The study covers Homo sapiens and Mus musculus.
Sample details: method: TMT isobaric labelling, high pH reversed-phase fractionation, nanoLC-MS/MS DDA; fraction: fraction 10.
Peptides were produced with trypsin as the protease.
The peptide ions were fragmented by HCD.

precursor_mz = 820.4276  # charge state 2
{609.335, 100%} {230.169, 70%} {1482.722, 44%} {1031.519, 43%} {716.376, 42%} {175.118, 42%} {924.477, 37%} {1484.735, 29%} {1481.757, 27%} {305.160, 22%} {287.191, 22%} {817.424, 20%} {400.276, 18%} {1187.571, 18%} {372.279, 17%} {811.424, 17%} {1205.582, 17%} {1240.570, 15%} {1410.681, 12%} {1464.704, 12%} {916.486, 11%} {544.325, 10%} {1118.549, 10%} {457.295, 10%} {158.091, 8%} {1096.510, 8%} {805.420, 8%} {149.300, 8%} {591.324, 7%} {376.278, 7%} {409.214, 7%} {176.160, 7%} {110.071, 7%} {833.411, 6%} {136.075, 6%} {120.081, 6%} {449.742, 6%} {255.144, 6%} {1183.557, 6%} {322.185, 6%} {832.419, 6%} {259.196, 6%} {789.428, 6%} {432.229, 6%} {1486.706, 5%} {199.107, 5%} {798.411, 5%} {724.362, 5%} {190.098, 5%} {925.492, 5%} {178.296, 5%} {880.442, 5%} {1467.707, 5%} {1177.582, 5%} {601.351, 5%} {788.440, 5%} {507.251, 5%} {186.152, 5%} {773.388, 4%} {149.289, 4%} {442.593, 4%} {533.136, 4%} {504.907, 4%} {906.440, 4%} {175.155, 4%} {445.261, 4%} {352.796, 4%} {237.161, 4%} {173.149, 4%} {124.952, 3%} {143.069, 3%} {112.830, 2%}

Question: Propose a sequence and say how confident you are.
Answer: (+229.16)-GLGSGDTVDSSIFR
Estimated confidence: almost certain

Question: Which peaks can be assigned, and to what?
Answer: [(609.335, "y5"), (230.169, "cleaved tag"), (1031.519, "b9"), (716.376, "b6"), (175.118, "y1"), (924.477, "y8"), (305.160, "y2-NH3"), (287.191, "b1"), (817.424, "b7"), (400.276, "b2"), (1187.571, "b11-H2O"), (372.279, "a2"), (811.424, "precursor-H2O^2"), (1205.582, "b11"), (1240.570, "y12"), (916.486, "b8"), (544.325, "b4"), (1118.549, "b10"), (457.295, "b3"), (158.091, "y1-NH3"), (805.420, "y7-H2O"), (591.324, "y5-H2O"), (120.081, "Imm-F"), (1183.557, "y11"), (322.185, "y2"), (259.196, "a1"), (789.428, "a7"), (724.362, "y6"), (1177.582, "a11"), (601.351, "b5")]

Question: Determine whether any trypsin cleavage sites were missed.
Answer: No site was missed.